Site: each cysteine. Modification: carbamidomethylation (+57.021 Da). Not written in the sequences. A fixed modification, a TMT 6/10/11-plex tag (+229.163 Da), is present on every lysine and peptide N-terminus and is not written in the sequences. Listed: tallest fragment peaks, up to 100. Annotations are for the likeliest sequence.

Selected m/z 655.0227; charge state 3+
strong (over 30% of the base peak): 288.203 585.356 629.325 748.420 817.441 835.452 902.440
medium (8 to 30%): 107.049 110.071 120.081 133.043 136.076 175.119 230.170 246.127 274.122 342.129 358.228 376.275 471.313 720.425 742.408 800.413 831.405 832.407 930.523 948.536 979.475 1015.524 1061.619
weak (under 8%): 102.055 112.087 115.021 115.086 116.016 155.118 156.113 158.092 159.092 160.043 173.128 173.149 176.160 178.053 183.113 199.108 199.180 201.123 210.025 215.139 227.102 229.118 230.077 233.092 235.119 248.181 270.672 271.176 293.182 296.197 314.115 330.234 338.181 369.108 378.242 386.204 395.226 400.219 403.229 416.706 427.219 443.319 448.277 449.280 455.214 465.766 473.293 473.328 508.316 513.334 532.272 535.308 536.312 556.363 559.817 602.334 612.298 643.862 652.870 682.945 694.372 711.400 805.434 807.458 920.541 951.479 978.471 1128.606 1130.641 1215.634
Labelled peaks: 175.119 -> y(1), 288.203 -> y(2), 403.229 -> y(3), 532.272 -> y(4), 629.325 -> y(5), 742.408 -> y(6), 902.440 -> y(7), 1015.524 -> y(8), 1128.606 -> y(9), 1215.634 -> y(10), 358.228 -> b(1), 471.313 -> b(2), 585.356 -> b(3), 748.420 -> b(4), 835.452 -> b(5), 948.536 -> b(6), 1061.619 -> b(7), 158.092 -> y(1)-NH3, 271.176 -> y(2)-NH3, 386.204 -> y(3)-NH3, 612.298 -> y(5)-NH3, 817.441 -> b(5)-H2O, 930.523 -> b(6)-H2O, 330.234 -> a(1), 443.319 -> a(2), 720.425 -> a(4), 807.458 -> a(5), 920.541 -> a(6), 173.128 -> internal-SL-CO, 183.113 -> internal-SL-H2O, 199.108 -> internal-PE-CO, 201.123 -> internal-SL, 227.102 -> internal-PE, 229.118 -> internal-DI, 246.127 -> internal-LC-CO, 274.122 -> internal-LC, 342.129 -> internal-PED, 455.214 -> internal-LPED, 102.055 -> imm(E), 112.087 -> imm(R-NH3), 133.043 -> imm(C(cam)), 136.076 -> imm(Y), 230.170 -> intact tag
Candidate: QLNYSLLCLPEDIR, probability 99%
Monoisotopic mass: 1962.0447 Da; Intensity explained: 74%; Backbone bonds with an ion: 13 of 13; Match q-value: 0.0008; Species: Homo sapiens; Precursor neutral mass: 1962.046 Da

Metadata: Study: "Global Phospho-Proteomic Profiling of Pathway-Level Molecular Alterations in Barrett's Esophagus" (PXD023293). organism=Homo sapiens. Recorded for this sample: material: esophageal biopsy; multiplexed: Barrett's esophagus, paired adjacent normal and non-Barrett's control biopsies. Protease: trypsin. The mass spectrometer used for acquisition was Q Exactive HF-X. Fragment peaks have been charge-reduced to 1+ wherever their charge could be determined.